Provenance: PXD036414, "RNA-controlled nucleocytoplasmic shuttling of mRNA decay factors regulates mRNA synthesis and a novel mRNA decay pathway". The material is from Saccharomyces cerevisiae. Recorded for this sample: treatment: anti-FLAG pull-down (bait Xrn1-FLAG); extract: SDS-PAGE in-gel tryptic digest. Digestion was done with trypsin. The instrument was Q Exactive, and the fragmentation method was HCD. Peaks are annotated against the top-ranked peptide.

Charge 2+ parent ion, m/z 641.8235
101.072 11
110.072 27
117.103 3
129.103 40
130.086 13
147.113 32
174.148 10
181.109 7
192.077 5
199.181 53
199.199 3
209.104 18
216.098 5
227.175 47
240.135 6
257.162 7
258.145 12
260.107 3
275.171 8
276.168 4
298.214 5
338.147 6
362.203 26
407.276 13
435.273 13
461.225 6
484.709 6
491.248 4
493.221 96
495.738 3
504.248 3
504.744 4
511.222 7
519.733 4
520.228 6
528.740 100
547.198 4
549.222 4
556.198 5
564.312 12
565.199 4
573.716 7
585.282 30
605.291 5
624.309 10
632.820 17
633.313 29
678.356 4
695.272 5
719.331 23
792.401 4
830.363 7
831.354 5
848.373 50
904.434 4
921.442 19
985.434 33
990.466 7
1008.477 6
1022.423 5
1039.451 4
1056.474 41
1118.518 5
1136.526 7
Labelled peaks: 147.113 [y1]; 275.171 [y2]; 362.203 [y3]; 491.248 [y4]; 605.291 [y5]; 719.331 [y6]; 848.373 [y7]; 985.434 [y8]; 493.221 [y8 2+]; 1056.474 [y9]; 528.740 [y9 2+]; 585.282 [y10 2+]; 227.175 [b2]; 298.214 [b3]; 435.273 [b4]; 564.312 [b5]; 678.356 [b6]; 792.401 [b7]; 921.442 [b8]; 461.225 [b8 2+]; 1008.477 [b9]; 504.744 [b9 2+]; 1136.526 [b10]; 129.103 [y1-H2O]; 130.086 [y1-NH3]; 257.162 [y2-H2O]; 258.145 [y2-NH3]; 830.363 [y7-H2O]; 831.354 [y7-NH3]; 484.709 [y8-NH3 2+]; 1039.451 [y9-NH3]; 519.733 [y9-H2O 2+]; 520.228 [y9-NH3 2+]; 990.466 [b9-H2O]; 495.738 [b9-H2O 2+]; 1118.518 [b10-H2O]; 199.181 [a2]; 407.276 [a4]; 632.820 [precursor-H2O 2+]; 633.313 [precursor-NH3 2+]; 181.109 [AH-CO internal]; 209.104 [AH internal]; 216.098 [SQ internal]; 338.147 [AHE internal]; 101.072 [imm Q]; 110.072 [imm H]
Best candidate: LLAHENNESQK
Posterior probability: 0.99
Modified residues: none | Formula: C53H87N17O20 | Theoretical neutral mass: 1281.6313 Da | Precursor error: +0.9 ppm | Explained intensity: 90% | Backbone bonds with an ion: 10 of 10 | From protein: Sister chromatid cohesion protein PDS5 (PDS5, Q04264) | Protein's organism: Saccharomyces cerevisiae